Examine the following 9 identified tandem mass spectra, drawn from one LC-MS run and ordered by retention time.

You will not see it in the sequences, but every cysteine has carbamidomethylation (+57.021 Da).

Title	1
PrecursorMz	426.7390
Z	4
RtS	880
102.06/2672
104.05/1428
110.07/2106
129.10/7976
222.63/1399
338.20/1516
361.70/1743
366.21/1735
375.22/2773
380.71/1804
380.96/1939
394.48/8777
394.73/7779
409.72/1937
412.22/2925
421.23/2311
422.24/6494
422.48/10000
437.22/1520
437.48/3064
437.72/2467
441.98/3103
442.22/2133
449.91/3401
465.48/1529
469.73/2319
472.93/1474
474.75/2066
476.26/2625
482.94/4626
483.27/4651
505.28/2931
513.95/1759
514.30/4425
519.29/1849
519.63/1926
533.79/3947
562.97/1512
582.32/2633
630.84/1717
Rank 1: MRRPPGGGRPQPRLE
Chance of being right: 99%
Precursor neutral mass: 1702.927 Da
Fragment matches: {"y4+": 514.30, "y9++": 505.28, "y10++": 533.79, "y11++": 582.32, "y12++": 630.84, "y13+++": 472.93, "b3++": 222.63, "b9++": 483.27, "b14+++": 519.63, "y6-NH3++": 361.70, "b9-NH3++": 474.75, "p-H2O++++": 422.24, "p-NH3++++": 422.48, "imm. E": 102.06, "imm. M": 104.05}

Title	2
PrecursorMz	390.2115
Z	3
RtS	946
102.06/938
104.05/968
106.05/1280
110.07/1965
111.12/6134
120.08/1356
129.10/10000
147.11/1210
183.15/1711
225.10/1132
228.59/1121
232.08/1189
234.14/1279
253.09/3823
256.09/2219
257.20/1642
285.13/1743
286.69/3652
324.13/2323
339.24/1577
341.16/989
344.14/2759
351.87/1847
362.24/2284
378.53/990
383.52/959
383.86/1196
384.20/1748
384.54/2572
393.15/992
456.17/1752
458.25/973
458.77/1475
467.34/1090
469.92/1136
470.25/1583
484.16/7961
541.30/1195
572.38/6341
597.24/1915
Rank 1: DHACIPIKKS
Chance of being right: 99%
Precursor neutral mass: 1167.613 Da
Fragment matches: {"y1+": 106.05, "y2+": 234.14, "y3+": 362.24, "y5+": 572.38, "y5++": 286.69, "y8++": 458.77, "y9+++": 351.87, "b2+": 253.09, "b3+": 324.13, "b4+": 484.16, "b5+": 597.24, "a2+": 225.10, "a4+": 456.17, "p-H2O+++": 384.20, "p-NH3+++": 384.54, "internal AC": 232.08, "internal KK": 257.20, "internal PIK": 339.24, "internal PIKK": 467.34, "imm. H": 110.07}

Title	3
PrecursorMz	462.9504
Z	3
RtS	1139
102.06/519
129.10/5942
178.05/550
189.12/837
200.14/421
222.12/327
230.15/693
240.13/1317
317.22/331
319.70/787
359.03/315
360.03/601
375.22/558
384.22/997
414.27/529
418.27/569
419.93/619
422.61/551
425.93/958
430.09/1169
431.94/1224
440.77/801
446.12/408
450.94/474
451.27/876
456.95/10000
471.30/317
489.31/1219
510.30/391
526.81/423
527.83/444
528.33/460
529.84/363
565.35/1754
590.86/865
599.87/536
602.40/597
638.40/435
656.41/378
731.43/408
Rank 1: EKAKAKELATKLG
Chance of being right: 99%
Precursor neutral mass: 1385.829 Da
Fragment matches: {"y2+": 189.12, "y3+": 317.22, "y4+": 418.27, "y5+": 489.31, "y6+": 602.40, "y7+": 731.43, "y10++": 529.84, "y11++": 565.35, "y12+++": 419.93, "b6+": 656.41, "b11++": 599.87, "y5-H2O+": 471.30, "b2-H2O+": 240.13, "b5-H2O+": 510.30, "b6-H2O+": 638.40, "b6-H2O++": 319.70, "b7-H2O++": 384.22, "b8-H2O++": 440.77, "b10-H2O++": 526.81, "b11-H2O++": 590.86, "a1+": 102.06, "a2+": 230.15, "p-H2O+++": 456.95, "internal KA": 200.14, "internal LATK": 414.27}

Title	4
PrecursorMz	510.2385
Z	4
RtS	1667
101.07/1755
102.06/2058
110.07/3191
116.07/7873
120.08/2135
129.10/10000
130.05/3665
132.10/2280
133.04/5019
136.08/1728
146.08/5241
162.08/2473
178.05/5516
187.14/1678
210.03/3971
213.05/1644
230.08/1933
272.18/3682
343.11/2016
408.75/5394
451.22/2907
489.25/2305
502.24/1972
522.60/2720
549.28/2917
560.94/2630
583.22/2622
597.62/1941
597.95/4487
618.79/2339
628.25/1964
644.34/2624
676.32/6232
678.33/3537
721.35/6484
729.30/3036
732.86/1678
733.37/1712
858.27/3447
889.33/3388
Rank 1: DNQDTISSKLKECCDKP
Chance of being right: 90%
Precursor neutral mass: 2036.925 Da
Fragment matches: {"y1+": 116.07, "y11++": 676.32, "y11+++": 451.22, "y12++": 732.86, "y13+++": 522.60, "y14+++": 560.94, "b2+": 230.08, "b2-NH3+": 213.05, "imm. Q": 101.07, "imm. E": 102.06, "imm. C(cam)": 133.04}

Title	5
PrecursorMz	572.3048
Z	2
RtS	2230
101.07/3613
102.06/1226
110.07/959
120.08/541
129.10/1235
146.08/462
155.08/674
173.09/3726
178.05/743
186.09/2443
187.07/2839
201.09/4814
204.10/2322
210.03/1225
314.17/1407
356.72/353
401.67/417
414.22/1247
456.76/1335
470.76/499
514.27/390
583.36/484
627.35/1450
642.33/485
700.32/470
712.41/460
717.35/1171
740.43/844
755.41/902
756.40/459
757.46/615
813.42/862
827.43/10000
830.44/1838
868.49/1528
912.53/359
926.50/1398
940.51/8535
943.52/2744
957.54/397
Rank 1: AELIREDIQG
Chance of being right: 99%
Precursor neutral mass: 1142.595 Da
Fragment matches: {"y2+": 204.10, "y6+": 717.35, "y7+": 830.44, "y8+": 943.52, "b2+": 201.09, "b3+": 314.17, "b5+": 583.36, "b7+": 827.43, "b7++": 414.22, "b8+": 940.51, "b8++": 470.76, "y2-H2O+": 186.09, "y2-NH3+": 187.07, "y6-NH3+": 700.32, "y7-NH3+": 813.42, "y8-NH3+": 926.50, "a2+": 173.09, "internal IRED": 514.27, "imm. Q": 101.07, "imm. E": 102.06}

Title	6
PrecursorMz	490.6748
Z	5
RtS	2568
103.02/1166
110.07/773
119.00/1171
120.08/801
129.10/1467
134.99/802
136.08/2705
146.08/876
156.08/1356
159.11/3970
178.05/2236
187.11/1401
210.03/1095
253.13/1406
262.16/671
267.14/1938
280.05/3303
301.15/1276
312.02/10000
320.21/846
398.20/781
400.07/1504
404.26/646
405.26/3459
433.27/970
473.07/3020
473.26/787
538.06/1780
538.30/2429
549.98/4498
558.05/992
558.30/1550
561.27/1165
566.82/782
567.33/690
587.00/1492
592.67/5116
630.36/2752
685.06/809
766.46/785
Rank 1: SVNPYLQGQRLDNVVAKKSVPH
Chance of being right: 99%
Precursor neutral mass: 2448.338 Da
Fragment matches: {"y1+": 156.08, "y2+": 253.13, "y5+": 567.33, "y7+": 766.46, "y8++": 433.27, "y15+++": 549.98, "y16+++": 592.67, "y17+++": 630.36, "b2+": 187.11, "b3+": 301.15, "b4+": 398.20, "b5+": 561.27, "a2+": 159.11, "imm. H": 110.07, "imm. Y": 136.08}

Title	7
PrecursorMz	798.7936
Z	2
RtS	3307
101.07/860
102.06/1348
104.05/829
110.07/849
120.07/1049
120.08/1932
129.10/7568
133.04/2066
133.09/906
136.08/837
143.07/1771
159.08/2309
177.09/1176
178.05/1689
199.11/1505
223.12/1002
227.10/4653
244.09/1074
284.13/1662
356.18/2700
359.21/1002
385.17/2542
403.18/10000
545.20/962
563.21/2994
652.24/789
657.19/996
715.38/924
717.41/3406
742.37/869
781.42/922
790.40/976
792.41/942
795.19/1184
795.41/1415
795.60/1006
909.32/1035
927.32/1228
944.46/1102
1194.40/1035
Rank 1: SSSCTFGCFCPEGT
Chance of being right: 90%
Precursor neutral mass: 1595.573 Da
Fragment matches: {"y1+": 120.07, "y2+": 177.09, "y4+": 403.18, "y5+": 563.21, "b10+": 1194.40, "y1-H2O+": 102.06, "y2-H2O+": 159.08, "y4-H2O+": 385.17, "y5-H2O+": 545.20, "y8-H2O+": 909.32, "b3-H2O+": 244.09, "b6-H2O+": 652.24, "internal PE-CO": 199.11, "internal PE": 227.10, "internal PEG": 284.13, "imm. F": 120.08, "imm. C(cam)": 133.04}

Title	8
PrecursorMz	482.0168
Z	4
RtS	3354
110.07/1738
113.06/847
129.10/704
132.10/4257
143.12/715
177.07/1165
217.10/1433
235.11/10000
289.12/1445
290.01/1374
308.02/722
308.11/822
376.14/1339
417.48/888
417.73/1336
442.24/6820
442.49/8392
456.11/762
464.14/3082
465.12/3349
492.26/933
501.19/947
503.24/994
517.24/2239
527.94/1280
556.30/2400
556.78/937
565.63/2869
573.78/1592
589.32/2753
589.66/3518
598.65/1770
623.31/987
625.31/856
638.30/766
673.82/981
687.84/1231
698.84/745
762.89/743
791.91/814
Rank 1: HRFKDLGEEHFKGLVL
Chance of being right: 99%
Precursor neutral mass: 1924.038 Da
Fragment matches: {"y1+": 132.10, "b8++": 492.26, "b9++": 556.78, "b10++": 625.31, "b11++": 698.84, "b12++": 762.89, "b13+++": 527.94, "b14+++": 565.63, "b15+++": 598.65, "imm. H": 110.07}

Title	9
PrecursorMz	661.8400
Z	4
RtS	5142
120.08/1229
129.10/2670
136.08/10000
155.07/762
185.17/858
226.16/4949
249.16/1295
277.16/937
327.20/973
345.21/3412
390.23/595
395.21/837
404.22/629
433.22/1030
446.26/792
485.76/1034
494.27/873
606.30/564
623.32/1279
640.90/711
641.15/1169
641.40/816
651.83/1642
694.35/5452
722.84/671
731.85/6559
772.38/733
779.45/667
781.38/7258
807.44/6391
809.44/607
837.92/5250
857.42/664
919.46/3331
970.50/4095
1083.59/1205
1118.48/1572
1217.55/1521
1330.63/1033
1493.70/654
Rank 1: GSHLVEALYLVCGERGFFYTPKT
Chance of being right: 99%
Precursor neutral mass: 2643.331 Da
Fragment matches: {"y3+": 345.21, "y4+": 446.26, "y11++": 651.83, "y12++": 731.85, "y13++": 781.38, "y14++": 837.92, "y15++": 919.46, "b4+": 395.21, "b5+": 494.27, "b6+": 623.32, "b7+": 694.35, "b8+": 807.44, "b8++": 404.22, "b9+": 970.50, "b9++": 485.76, "b10+": 1083.59, "y3-H2O+": 327.20, "y12-H2O++": 722.84, "y13-H2O++": 772.38, "a8+": 779.45, "internal PK": 226.16, "internal LY-CO": 249.16, "internal LY": 277.16, "imm. F": 120.08, "imm. Y": 136.08}

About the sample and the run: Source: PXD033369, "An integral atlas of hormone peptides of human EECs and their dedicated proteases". Organism of origin: Homo sapiens. Human ileum-derived organoids with doxycycline-inducible NEUROG3 were differentiated into enteroendocrine cells to study prohormone processing. CRISPR-Cas9 knockouts of hormone-processing proteases (PCSK1, PCSK2, PCSK1/PCSK2, CPE, CPB1 and others) were compared with parental and wild-type sibling clones by peptidomics of intracellular lysates and stimulated secretomes, in technical triplicates. Recorded for this sample: genotype: wild type. Digestion protocol: none (no protease). Instrument for these spectra: Orbitrap Exploris 480.